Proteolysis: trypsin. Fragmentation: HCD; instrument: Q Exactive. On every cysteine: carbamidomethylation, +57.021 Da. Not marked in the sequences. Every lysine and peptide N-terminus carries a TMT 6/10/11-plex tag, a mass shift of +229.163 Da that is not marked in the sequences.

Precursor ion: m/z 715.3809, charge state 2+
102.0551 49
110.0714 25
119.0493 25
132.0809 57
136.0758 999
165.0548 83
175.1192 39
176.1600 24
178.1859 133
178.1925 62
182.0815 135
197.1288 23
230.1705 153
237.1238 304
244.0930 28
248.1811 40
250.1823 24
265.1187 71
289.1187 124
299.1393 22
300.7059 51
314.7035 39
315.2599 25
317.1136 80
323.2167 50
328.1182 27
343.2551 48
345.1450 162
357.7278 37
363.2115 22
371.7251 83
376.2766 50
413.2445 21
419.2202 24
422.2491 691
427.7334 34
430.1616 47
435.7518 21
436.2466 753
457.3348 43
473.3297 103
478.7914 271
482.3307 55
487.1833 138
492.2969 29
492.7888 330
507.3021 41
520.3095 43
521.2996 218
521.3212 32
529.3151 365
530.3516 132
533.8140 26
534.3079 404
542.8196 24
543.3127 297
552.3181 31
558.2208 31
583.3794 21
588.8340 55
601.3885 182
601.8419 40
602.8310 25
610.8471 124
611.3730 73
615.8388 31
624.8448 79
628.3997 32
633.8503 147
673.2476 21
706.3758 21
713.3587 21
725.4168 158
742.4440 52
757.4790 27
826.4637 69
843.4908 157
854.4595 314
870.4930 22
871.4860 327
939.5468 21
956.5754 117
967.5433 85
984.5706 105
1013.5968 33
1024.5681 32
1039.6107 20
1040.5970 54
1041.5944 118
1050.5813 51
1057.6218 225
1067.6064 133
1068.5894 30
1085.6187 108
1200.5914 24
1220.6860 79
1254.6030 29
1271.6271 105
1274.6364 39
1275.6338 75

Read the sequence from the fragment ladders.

A neutral mass of 1428.747 Da follows from the precursor at m/z 715.3809 with charge 2+.

The b series goes from the N-terminus, and its starting value is a proton (1.007):
b1 343.2551: +342.2478 = L/I with the terminal +229.16
b3 628.3997: +285.1446 = a gap, perhaps E + R, or V + W
b4 742.4440: +114.0443 = N
b5 871.4860: +129.0420 = E
b6 984.5706: +113.0846 = L/I
b7 1085.6187: +101.0481 = T
End of the b ladder to MH+ - H2O: 326.13 = possibly Y + Y

Partial sequence: L[285.1446]NELT[326.13]. I and L are not distinguished.

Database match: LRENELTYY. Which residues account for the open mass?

Gap 285.1446 -> RE (285.144)
Gap 326.13 -> YY (326.127)
The whole peptide comes to 1428.745 Da, against 1428.747 measured.

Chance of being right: 99%
Fragment assignments: 102.0551 -> imm E; 136.0758 -> imm Y; 182.0815 -> y1; 230.1705 -> whole tag; 237.1238 -> internal TY-CO; 244.0930 -> internal EN; 265.1187 -> internal TY; 315.2599 -> a1; 343.2551 -> b1; 345.1450 -> y2; 363.2115 -> b4-NH3(2+); 371.7251 -> b4(2+); 427.7334 -> b5-NH3(2+); 436.2466 -> b5(2+); 482.3307 -> b2-NH3; 492.7888 -> b6(2+); 534.3079 -> b7-H2O(2+); 543.3127 -> b7(2+); 611.3730 -> b3-NH3; 615.8388 -> b8-H2O(2+); 624.8448 -> b8(2+); 628.3997 -> b3; 706.3758 -> prec-H2O(2+); 725.4168 -> b4-NH3; 742.4440 -> b4; 843.4908 -> a5; 854.4595 -> b5-NH3; 871.4860 -> b5; 956.5754 -> a6; 967.5433 -> b6-NH3; 984.5706 -> b6; 1057.6218 -> a7; 1067.6064 -> b7-H2O; 1068.5894 -> b7-NH3; 1085.6187 -> b7